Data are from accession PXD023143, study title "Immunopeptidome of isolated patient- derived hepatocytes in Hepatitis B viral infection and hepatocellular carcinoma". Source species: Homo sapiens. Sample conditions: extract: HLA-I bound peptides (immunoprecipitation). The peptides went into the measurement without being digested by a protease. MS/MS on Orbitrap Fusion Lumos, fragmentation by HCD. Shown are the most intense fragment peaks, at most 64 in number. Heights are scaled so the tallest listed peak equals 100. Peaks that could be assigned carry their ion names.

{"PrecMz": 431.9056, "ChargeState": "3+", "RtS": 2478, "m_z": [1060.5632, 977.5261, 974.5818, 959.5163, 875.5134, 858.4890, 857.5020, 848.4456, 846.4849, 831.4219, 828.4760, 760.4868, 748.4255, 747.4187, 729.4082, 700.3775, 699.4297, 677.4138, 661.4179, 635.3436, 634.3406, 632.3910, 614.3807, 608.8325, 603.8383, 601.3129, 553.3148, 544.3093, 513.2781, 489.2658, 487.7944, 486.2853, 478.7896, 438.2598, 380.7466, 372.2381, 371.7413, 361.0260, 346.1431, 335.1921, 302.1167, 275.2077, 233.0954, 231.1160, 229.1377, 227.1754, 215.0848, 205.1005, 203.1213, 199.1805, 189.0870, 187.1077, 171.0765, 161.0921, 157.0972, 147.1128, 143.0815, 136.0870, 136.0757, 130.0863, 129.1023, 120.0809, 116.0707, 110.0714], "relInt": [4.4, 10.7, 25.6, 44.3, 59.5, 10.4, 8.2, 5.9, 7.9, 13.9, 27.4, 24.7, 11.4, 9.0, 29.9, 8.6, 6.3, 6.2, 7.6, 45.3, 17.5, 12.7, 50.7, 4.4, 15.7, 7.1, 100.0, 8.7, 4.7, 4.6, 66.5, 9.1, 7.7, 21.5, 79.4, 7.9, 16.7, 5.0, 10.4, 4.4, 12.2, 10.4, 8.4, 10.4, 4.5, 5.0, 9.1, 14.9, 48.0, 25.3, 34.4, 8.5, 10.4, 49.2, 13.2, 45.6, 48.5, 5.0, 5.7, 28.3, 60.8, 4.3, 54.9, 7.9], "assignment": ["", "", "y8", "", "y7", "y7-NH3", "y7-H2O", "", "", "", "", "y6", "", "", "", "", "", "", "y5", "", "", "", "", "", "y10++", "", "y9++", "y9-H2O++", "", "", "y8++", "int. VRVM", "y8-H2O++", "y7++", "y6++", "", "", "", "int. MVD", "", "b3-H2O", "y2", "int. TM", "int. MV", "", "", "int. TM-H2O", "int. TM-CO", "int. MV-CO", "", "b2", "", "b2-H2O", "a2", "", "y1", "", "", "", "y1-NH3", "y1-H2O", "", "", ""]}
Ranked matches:
- STMVDVRVMKK | 99%
Modified residues: none
Elemental formula: C54H100N16O16S2
Calculated monoisotopic mass: 1292.6945 Da
Error: +0.4 ppm
Bond coverage: 8 of 10
Protein match: Transcriptional regulator ATRX (ATRX, P46100)
Location: 1792-1802
Organism: Homo sapiens
Residues whose order the peaks leave open: R7-M9